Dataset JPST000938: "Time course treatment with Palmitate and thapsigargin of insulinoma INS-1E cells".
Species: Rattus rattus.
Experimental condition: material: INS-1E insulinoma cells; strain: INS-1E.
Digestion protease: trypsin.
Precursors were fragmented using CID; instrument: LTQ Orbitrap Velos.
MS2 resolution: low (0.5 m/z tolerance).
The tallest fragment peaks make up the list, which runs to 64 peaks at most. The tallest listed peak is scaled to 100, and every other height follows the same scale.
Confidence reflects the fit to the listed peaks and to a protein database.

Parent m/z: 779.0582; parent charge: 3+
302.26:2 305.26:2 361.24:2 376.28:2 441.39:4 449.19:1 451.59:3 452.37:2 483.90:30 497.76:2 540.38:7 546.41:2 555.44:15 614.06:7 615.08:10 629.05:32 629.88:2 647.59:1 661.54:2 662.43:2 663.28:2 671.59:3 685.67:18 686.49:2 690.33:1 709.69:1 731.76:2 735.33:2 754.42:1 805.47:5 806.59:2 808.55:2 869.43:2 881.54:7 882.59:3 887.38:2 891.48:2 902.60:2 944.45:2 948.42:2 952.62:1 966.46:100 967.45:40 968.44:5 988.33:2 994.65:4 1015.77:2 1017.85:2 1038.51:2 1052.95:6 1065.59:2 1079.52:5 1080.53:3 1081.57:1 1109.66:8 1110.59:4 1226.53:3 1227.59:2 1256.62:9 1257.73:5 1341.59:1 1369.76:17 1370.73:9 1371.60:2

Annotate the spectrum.
- y3, 361.24
- b5(2+), 441.39
- y8(2+), 483.90
- y9(2+), 540.38
- b7(2+), 555.44
- y10(2+), 614.06
- b8(2+), 629.05
- y11(2+), 671.59
- b9(2+), 685.67
- y7, 869.43
- b5, 881.54
- b5 M+1, 882.59
- y8-18, 948.42
- y8, 966.46
- y8 M+1, 967.45
- b6, 994.65
- y9, 1079.52
- y9 M+1, 1080.53
- b7, 1109.66
- b7 M+1, 1110.59
- y10, 1226.53
- y10 M+1, 1227.59
- b8, 1256.62
- b8 M+1, 1257.73
- y11, 1341.59
- b9, 1369.76
- b9 M+1, 1370.73

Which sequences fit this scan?
[+42.0106]-TSAFK[+304.2054]LDFLPDM[+15.9949]M[+15.9949]VEGR
ID confidence: 0.99

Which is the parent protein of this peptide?
CUGBP, Elav-like family member 2 (Celf2, Z4YNP1, Rattus norvegicus), residues 2 to 18.

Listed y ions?
y3, y7, y8, y9, y10 and y11.